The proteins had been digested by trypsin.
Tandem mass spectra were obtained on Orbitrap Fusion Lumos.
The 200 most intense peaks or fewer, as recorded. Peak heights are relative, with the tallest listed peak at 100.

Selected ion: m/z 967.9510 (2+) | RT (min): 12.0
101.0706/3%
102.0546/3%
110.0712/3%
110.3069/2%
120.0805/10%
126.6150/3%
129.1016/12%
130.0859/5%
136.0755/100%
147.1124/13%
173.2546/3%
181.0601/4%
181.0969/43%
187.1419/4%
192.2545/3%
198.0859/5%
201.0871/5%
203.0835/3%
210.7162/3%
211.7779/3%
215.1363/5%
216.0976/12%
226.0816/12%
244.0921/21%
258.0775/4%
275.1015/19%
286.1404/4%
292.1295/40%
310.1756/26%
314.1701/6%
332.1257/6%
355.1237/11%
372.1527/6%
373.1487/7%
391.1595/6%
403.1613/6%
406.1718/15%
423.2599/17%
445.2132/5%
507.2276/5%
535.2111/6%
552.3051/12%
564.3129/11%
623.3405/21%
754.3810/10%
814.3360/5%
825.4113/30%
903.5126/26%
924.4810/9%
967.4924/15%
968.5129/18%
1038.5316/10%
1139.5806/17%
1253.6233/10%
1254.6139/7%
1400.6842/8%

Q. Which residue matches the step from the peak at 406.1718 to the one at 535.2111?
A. The peaks are 129.0393 apart, matching glutamate (E) with residue mass 129.0426.

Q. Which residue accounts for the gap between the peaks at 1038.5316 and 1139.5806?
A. The observed gap, 101.0490, agrees with the residue mass of threonine (T), 101.0477.

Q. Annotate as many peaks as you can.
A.
immonium Y	136.0755
b2	292.1295
y7	825.4113
y2	310.1756
y5	623.3405
internal-NE	244.0921
b2-17	275.1015
y3	423.2599
y10	1139.5806
b3	406.1718
y1	147.1124
y4	552.3051
internal-NT	216.0976
y1-18	129.1016
internal-NE-18	226.0816
y6	754.3810
y11	1253.6233
y9	1038.5316
immonium F	120.0805
y8	924.4810
y12	1400.6842
internal-NEF-18	373.1487
internal-NEF	391.1595
b4	535.2111
internal-AMAE	403.1613
internal-MAE	332.1257
internal-QNE	372.1527
internal-AEI	314.1701
internal-AE	201.0871
internal-MAEI	445.2132
y1-17	130.0859
internal-NT-18	198.0859
internal-AM	203.0835
immonium Q	101.0706
immonium E	102.0546

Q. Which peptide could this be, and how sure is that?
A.
#1 YQNEFNTNVAMAEIYK: secure

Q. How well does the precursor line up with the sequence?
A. Against the calculated m/z of 967.9513, the error is -0.3 ppm.